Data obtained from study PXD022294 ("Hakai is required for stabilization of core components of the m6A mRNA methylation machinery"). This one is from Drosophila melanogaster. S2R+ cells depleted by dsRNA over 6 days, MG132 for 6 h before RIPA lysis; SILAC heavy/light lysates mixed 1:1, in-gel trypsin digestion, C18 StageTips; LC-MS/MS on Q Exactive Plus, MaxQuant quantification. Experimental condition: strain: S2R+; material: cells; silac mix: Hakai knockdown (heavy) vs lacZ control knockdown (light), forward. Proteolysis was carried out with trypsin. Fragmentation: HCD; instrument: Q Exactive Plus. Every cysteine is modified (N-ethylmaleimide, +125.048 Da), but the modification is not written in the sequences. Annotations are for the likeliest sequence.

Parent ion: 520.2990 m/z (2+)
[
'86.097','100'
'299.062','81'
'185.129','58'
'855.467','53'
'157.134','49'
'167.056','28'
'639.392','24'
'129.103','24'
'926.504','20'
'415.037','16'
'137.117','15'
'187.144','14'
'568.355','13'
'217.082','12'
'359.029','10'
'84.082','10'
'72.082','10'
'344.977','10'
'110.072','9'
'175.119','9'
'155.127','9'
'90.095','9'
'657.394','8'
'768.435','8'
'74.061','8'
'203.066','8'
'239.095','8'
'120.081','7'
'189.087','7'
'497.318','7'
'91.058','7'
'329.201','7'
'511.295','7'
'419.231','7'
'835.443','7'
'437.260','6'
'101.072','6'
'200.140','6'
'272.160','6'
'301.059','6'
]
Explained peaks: imm T = 74.06 | imm L/I = 86.10 | imm Q = 101.07 | y1-H2O = 137.12 | y1 = 155.13 | a2 = 157.13 | b2 = 185.13 | int(SE-CO) = 189.09 | int(SE) = 217.08 | b3 = 272.16 | y8-H2O^2 = 419.23 | y4 = 497.32 | prec-H2O^2 = 511.30 | y5 = 568.36 | y6 = 639.39 | y7 = 768.44 | y8 = 855.47 | y9 = 926.50
Proposed sequence: IASEAATQLK[Label:13C(6)15N(2)]
ID confidence: secure, 99%
Next best: none in contention
Monoisotopic mass: 1038.5801 Da; Explained intensity: 58%; Bond coverage: 7 of 9; From protein: Polycomb group protein Pc (Pc, P26017)